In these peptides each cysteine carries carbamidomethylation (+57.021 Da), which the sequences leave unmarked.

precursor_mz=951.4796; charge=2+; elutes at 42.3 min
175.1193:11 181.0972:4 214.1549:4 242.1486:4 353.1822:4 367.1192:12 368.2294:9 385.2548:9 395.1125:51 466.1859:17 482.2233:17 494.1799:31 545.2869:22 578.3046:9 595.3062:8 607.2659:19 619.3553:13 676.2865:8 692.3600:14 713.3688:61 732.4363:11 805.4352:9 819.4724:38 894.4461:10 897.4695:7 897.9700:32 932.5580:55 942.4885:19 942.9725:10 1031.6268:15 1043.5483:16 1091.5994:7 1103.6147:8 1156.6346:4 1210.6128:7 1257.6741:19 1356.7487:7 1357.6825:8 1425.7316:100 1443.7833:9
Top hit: N(deam)GGTQSVTLTHLFPLCR
Estimated confidence: moderate, 65%
Other candidates: NGGTQ(deam)SVTLTHLFPLCR, very low, 35%
Same sequence; the site is what is uncertain.
Protein match: Helicase MOV-10 (MOV10, Q9HCE1)
Explained peaks (best match):
175.1193 11 y1
181.0972 4 n/a
214.1549 4 n/a
242.1486 4 n/a
353.1822 4 n/a
367.1192 12 n/a
368.2294 9 n/a
385.2548 9 n/a
395.1125 51 n/a
466.1859 17 n/a
482.2233 17 n/a
494.1799 31 n/a
545.2869 22 y4
578.3046 9 n/a
595.3062 8 n/a
607.2659 19 n/a
619.3553 13 n/a
676.2865 8 n/a
692.3600 14 y5
713.3688 61 n/a
732.4363 11 n/a
805.4352 9 y6
819.4724 38 n/a
894.4461 10 n/a
897.4695 7 n/a
897.9700 32 n/a
932.5580 55 n/a
942.4885 19 y7
942.9725 10 precursor-NH3++
1031.6268 15 n/a
1043.5483 16 y8
1091.5994 7 n/a
1103.6147 8 n/a
1156.6346 4 y9
1210.6128 7 b12
1257.6741 19 y10
1356.7487 7 y11
1357.6825 8 b13
1425.7316 100 n/a
1443.7833 9 y12

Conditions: Organism of origin: Homo sapiens. Recorded for this sample: run type: fraction series; strain: Hep3B; material: cells; health: hepatocellular carcinoma; method: Q Exactive, data-dependent LC-MS/MS; fraction: fraction 18. Precursor fragmentation: HCD.